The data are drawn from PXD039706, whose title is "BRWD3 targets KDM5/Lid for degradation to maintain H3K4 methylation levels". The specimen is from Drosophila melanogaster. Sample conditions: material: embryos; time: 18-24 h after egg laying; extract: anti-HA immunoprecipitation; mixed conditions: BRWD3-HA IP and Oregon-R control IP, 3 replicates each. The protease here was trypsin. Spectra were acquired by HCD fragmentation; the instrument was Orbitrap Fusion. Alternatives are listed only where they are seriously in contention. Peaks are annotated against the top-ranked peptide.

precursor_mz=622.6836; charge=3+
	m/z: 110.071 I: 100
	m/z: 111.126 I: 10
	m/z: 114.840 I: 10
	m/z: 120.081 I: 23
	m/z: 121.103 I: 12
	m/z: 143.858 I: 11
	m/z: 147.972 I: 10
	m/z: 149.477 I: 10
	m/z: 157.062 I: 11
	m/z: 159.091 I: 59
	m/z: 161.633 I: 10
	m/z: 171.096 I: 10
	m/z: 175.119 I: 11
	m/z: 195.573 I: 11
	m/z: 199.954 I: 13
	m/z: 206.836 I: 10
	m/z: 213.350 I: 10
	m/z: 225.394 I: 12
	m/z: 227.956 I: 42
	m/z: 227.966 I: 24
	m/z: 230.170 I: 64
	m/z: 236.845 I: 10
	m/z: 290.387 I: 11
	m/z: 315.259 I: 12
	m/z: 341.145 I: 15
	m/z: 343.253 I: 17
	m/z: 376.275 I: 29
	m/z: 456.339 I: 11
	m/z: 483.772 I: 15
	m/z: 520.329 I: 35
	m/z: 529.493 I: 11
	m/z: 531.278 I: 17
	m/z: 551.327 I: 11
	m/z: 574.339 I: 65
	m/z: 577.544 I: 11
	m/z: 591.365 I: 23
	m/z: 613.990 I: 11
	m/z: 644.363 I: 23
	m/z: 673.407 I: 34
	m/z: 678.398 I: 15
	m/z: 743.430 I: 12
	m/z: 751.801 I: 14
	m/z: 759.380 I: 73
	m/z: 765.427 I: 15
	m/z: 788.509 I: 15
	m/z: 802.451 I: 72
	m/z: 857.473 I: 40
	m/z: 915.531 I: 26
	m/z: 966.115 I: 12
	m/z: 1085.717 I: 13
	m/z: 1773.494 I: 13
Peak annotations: 802.45 b(6), 574.34 b(4), 230.17 whole tag, 159.09 immonium W, 520.33 y(3), 673.41 b(5), 376.28 y(1), 915.53 b(7), 591.37 y(4), 765.43 y(6), 678.40 y(5)
Candidate: (tmt)-SSVAVELWSSAGSK(tmt)
Estimated confidence: high, 99%
Theoretical neutral mass: 1865.0300 Da
Mass error: -0.6 ppm
Cleavages seen: 9 of 13
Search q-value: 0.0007
Organism: Drosophila melanogaster